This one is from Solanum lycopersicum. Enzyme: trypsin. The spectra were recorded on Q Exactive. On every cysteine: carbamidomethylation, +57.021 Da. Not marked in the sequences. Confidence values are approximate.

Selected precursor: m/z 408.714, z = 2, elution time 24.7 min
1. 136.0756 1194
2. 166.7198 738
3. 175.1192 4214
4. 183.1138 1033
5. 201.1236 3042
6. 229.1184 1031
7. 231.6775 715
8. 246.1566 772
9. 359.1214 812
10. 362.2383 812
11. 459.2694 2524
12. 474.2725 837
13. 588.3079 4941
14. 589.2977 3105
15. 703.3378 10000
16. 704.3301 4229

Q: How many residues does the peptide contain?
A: 7 residues.

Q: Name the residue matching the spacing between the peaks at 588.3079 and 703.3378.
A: The gap amounts to 115.0299; the matching residue is aspartate (D) at residue mass 115.0269.

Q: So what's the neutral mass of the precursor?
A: 815.413 Da [(m/z − 1.00728) × 2].

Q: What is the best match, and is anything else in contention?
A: {"IDENVAR": 0.99}

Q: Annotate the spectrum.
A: 703.3378 [y6], 588.3079 [y5], 175.1192 [y1], 201.1236 [a2], 459.2694 [y4], 229.1184 [b2], 359.1214 [internal DEN], 246.1566 [y2]

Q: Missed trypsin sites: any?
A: None were missed.

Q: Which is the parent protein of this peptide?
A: non-specific serine/threonine protein kinase (LOC101248921, A0A3Q7EQ44), residues 41 to 47 (other genes whose proteins hold it: 1).

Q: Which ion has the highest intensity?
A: That's y6 at m/z 703.3378, in other words the last 6 residues (DENVAR), charge 1+.

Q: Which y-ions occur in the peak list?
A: y1, y2, y4, y5 and y6.